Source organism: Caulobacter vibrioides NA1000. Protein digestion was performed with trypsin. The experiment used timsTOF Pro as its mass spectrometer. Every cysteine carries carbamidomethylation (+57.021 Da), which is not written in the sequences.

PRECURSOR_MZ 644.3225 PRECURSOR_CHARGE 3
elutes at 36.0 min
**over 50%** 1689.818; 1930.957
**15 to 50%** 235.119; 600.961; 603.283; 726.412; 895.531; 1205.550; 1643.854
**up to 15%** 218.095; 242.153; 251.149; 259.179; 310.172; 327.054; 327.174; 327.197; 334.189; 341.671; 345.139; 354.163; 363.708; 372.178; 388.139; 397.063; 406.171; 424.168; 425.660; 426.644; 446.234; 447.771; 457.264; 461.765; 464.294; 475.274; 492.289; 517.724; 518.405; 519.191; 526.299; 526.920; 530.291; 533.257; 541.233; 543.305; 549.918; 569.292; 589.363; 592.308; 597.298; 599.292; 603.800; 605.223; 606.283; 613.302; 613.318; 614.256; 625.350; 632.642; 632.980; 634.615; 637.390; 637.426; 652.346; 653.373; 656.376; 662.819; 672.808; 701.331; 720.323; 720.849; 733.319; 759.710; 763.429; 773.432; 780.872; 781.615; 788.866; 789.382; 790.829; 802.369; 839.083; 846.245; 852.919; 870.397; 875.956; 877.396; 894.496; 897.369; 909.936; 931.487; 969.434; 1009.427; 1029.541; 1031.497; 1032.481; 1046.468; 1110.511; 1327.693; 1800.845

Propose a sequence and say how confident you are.
LQLHPHPVEFEMYYK
Chance of being right: 0.99

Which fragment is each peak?
1930.957 [precursor]; 1689.818 [y13]; 1205.550 [y9]; 726.412 [b6]; 603.283 [y9++]; 492.289 [b4]; 1327.693 [b11]; 1800.845 [y14-NH3]; 1009.427 [y7]; 720.323 [y11++]; 372.178 [int HPH]; 461.765 [b8++]; 720.849 [b12-H2O++]; 310.172 [y2]; 788.866 [y12++]; 242.153 [b2]; 733.319 [y5]; 464.294 [a4]; 475.274 [b4-NH3]; 334.189 [int HPV]; 363.708 [b6++]

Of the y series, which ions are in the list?
y2, y5, y7, y9, y11, y12 and y13.